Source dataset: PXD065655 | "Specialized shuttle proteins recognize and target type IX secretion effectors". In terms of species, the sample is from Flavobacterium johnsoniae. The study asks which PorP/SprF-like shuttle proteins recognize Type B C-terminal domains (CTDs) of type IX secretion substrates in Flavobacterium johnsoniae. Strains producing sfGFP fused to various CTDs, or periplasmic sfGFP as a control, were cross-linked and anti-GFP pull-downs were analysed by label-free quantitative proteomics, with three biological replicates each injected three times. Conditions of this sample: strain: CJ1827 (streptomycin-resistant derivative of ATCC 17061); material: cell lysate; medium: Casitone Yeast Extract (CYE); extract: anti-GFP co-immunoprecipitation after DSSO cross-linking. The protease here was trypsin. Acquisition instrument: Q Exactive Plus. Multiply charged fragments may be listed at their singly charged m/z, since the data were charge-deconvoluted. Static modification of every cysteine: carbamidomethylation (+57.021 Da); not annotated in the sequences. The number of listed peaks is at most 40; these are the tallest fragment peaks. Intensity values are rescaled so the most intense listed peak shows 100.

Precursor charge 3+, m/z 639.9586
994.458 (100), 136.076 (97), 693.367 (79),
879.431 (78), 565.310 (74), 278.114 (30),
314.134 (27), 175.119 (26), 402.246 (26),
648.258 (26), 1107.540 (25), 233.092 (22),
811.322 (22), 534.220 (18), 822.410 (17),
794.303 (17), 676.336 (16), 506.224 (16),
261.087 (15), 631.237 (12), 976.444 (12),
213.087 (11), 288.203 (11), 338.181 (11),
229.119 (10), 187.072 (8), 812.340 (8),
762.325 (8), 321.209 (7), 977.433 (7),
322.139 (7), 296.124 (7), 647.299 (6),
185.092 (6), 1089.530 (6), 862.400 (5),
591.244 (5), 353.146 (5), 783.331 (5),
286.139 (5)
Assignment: none found